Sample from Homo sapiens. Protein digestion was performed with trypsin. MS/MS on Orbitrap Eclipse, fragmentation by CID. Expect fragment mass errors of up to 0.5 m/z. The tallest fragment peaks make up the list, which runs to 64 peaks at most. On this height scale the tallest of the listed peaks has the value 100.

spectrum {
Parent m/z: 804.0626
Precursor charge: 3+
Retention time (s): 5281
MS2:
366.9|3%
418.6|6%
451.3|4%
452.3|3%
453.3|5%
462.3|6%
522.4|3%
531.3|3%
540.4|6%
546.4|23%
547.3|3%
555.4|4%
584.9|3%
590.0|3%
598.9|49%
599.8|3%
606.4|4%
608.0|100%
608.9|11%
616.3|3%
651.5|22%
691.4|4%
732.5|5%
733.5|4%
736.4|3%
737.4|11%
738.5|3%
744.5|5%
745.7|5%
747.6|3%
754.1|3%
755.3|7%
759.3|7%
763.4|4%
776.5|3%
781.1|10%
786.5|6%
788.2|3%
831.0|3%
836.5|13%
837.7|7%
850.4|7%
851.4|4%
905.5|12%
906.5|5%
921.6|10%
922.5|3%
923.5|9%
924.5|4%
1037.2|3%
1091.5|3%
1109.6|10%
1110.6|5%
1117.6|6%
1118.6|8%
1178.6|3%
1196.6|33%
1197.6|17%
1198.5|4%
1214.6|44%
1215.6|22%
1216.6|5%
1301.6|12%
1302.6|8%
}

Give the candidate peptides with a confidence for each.
[TMTpro]-DSVMVSWSPPVASFDYYR
Reliability: firm
Could also be: -

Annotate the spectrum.
y4 (616.3), y5 (763.4), y6 (850.4), y7 (921.6), y9 (1117.6), y10 (1214.6), y10++ (608.0), y11 (1301.6), y11++ (651.5), y12++ (744.5), b3 (606.4), b4 (737.4), b5 (836.5), b6 (923.5), b7 (1109.6), b8 (1196.6), b12++ (781.1), b16++ (1037.2), b17++ (1118.6), b6-H2O (905.5), b8-H2O (1178.6), b8++ or y10-H2O++ (598.9), b4 isotope (738.5), y6 isotope (851.4), b6-H2O isotope (906.5), y7 isotope (922.5), b6 isotope (924.5), b7 isotope (1110.6), b8 isotope (1197.6), y10 isotope (1215.6), y11 isotope (1302.6)